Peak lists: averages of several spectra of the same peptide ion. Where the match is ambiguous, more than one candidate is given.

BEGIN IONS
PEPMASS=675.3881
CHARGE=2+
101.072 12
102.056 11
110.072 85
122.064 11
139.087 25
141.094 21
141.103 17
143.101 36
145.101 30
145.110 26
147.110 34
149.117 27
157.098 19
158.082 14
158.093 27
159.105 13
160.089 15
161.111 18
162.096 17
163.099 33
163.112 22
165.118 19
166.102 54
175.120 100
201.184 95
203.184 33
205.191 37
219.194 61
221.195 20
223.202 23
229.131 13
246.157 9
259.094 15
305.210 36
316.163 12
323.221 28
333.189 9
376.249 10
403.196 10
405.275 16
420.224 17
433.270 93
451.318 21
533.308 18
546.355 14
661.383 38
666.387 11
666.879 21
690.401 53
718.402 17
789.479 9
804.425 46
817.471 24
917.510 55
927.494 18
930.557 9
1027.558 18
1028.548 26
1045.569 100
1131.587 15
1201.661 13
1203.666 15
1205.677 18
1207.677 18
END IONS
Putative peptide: (itraq8)-QLDGVLSSAR
Assignment confidence: firm
Modified residues: an iTRAQ 8-plex tag on the N-terminus | Chemical formula: C50[13C]7H100N17[15N]O19 | Theoretical neutral mass: 1348.7617 Da | Explained intensity: 34% | Bonds covered: 9 of 9 | Protein match: L-lactate dehydrogenase (lldD, P33232)
Peak assignments:
101.072	immonium Q
158.093	y1-NH3
175.120	y1
229.131	y2-NH3
246.157	y2
305.210	tag ion
316.163	y3-NH3
333.189	y3
403.196	y4-NH3
405.275	a1
420.224	y4
433.270	b1
533.308	y5
546.355	b2
661.383	b3
666.387	parent-H2O++
666.879	parent-NH3++
718.402	b4
789.479	a5
804.425	y8
817.471	b5
917.510	y9
930.557	b6

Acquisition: Organism(s): Escherichia coli. Fragmentation = HCD.